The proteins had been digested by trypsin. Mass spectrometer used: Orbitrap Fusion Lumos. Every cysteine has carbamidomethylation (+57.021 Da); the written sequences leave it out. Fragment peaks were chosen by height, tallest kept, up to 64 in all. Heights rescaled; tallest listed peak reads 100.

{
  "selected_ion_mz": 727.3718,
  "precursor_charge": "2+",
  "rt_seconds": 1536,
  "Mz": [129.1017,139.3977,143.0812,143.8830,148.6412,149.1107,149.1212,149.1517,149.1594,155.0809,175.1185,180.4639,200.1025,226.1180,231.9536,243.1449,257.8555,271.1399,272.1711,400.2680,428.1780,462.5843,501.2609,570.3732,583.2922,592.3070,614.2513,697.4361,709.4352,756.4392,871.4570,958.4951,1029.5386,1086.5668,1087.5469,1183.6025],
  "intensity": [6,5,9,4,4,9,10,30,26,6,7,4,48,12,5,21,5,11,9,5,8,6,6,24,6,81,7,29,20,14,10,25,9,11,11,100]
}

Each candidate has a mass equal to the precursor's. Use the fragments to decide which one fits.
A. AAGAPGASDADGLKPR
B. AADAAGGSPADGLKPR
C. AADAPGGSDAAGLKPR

The answer is A. A count of matched b and y ions gives 15 for A, 6 for B and 5 for C.

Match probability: 99%
Ion assignments:
b2: 143.0812
int(PG): 155.0809
y1: 175.1185
b3: 200.1025
int(GAP): 226.1180
a4: 243.1449
b4: 271.1399
y2: 272.1711
y3: 400.2680
int(PGASD): 428.1780
y5: 570.3732
b8: 583.2922
y12++: 592.3070
y7: 756.4392
y8: 871.4570
y9: 958.4951
y10: 1029.5386
y11: 1086.5668
y12: 1183.6025